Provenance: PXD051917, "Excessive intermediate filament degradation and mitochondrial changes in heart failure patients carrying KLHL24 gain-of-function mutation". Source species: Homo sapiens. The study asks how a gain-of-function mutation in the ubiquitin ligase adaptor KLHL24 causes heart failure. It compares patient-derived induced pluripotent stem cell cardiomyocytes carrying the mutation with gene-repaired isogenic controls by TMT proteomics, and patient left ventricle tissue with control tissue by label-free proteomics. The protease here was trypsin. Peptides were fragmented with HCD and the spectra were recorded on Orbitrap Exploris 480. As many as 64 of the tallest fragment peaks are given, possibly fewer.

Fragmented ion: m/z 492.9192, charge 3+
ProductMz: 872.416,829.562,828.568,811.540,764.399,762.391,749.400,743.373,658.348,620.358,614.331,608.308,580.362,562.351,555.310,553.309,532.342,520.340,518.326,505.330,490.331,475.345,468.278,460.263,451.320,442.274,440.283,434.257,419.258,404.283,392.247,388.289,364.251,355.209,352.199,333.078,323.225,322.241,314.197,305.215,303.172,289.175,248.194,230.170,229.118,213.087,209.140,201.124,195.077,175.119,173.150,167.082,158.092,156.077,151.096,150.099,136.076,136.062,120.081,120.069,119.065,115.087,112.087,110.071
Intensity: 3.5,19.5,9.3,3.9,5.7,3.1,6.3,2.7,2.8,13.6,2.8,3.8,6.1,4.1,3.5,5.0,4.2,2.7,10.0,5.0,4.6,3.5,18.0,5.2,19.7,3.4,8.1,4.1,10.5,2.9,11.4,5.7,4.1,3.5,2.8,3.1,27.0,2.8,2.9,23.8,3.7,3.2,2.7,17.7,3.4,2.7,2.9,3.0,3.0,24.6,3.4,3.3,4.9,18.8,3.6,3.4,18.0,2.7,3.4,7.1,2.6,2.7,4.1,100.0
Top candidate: [TMTpro]-YHEEYLYR
Probability correct: 98%
Share of listed intensity explained: 40%
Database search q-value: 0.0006
Organism: Homo sapiens
Observed mass: 1475.736 Da
Stretches of unproven order: Y5-Y7
Interpreted peaks:
ion	m/z
H immonium	110.071
R-NH3 immonium	112.087
Y immonium	136.076
y1-NH3+	158.092
y1+	175.119
b2++	303.172
cleaved tag	305.215
a1+	440.283
b1+	468.278
y4+	614.331
y5+	743.373
y6+	872.416